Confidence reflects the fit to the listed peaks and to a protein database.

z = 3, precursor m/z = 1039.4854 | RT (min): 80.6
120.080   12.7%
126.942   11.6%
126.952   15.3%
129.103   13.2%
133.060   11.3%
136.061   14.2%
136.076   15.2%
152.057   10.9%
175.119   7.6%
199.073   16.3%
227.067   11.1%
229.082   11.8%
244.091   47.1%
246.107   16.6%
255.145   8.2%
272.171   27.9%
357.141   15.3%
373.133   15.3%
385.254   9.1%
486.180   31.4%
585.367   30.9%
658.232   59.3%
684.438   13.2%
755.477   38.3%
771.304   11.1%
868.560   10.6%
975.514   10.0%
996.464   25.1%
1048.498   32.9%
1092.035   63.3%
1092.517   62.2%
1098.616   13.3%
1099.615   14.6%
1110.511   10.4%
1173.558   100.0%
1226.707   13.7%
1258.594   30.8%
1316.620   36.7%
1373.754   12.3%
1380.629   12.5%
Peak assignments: [(120.080, "imm F"), (136.076, "imm Y"), (175.119, "y1"), (229.082, "b2"), (244.091, "int DQ"), (255.145, "y2-NH3"), (272.171, "y2"), (357.141, "b3"), (373.133, "int DQE"), (385.254, "y3"), (486.180, "b4"), (585.367, "y5"), (658.232, "b6"), (684.438, "y6"), (755.477, "y7"), (771.304, "b7"), (868.560, "y8"), (996.464, "y17-NH3^2+"), (1048.498, "y18^2+"), (1092.035, "y19^2+"), (1098.616, "y10"), (1099.615, "y10 M+1"), (1173.558, "y20^2+"), (1226.707, "y11"), (1258.594, "y22^2+"), (1373.754, "y12"), (1380.629, "y24^2+")]
Best hit: (ac)-ADQEDGLYSSEFDDEFKDDIAVSLLPR, probability 90%
Molecular formula: C136H202N32O52 | Monoisotopic mass: 3115.4146 Da | Intensity explained: 74% | Bond coverage: 18 of 26 | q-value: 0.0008 | Residues whose order the peaks leave open: A1-D2, S10-E15, S23-L24

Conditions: Protease: trypsin. The fragments were produced by HCD.